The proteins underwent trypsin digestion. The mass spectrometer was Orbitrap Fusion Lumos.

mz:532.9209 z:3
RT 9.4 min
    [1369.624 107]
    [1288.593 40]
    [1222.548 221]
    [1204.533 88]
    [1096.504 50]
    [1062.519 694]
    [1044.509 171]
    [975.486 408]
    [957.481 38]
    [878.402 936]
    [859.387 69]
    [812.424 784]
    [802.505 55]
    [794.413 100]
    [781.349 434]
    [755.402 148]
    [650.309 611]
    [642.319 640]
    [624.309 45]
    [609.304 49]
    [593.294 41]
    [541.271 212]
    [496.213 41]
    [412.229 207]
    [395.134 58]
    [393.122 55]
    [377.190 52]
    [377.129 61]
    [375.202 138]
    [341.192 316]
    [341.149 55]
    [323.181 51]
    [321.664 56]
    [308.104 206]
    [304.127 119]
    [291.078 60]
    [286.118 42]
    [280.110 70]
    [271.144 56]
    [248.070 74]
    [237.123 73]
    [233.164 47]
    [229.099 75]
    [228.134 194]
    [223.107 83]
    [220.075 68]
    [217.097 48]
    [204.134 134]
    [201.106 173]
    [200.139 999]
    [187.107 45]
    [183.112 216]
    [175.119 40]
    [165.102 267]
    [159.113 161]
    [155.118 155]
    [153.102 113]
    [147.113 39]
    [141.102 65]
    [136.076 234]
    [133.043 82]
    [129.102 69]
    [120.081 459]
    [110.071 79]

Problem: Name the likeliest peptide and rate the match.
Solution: NLFC[+57.0215]SYGLTEAHGK, confident, 99%

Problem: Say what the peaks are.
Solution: 147.11 (y1) | 204.13 (y2) | 341.19 (y3) | 412.23 (y4) | 541.27 (y5) | 642.32 (y6) | 321.66 (y6^2+) | 755.40 (y7) | 812.42 (y8) | 975.49 (y9) | 1062.52 (y10) | 1222.55 (y11) | 1369.62 (y12) | 228.13 (b2) | 375.20 (b3) | 129.10 (y1-H2O) | 187.11 (y2-NH3) | 323.18 (y3-H2O) | 624.31 (y6-H2O) | 794.41 (y8-H2O) | 957.48 (y9-H2O) | 1044.51 (y10-H2O) | 1204.53 (y11-H2O) | 200.14 (a2) | 220.08 (C[+57.0215]S-CO internal) | 248.07 (C[+57.0215]S internal) | 280.11 (FC[+57.0215]-CO internal) | 308.10 (FC[+57.0215] internal) | 377.13 (FC[+57.0215]S-H2O internal) | 395.13 (FC[+57.0215]S internal) | 110.07 (H immonium) | 120.08 (F immonium) | 133.04 (C(cam) immonium) | 136.08 (Y immonium)

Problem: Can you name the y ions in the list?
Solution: y1, y2, y3, y4, y5, y6, y7, y8, y9, y10, y11 and y12.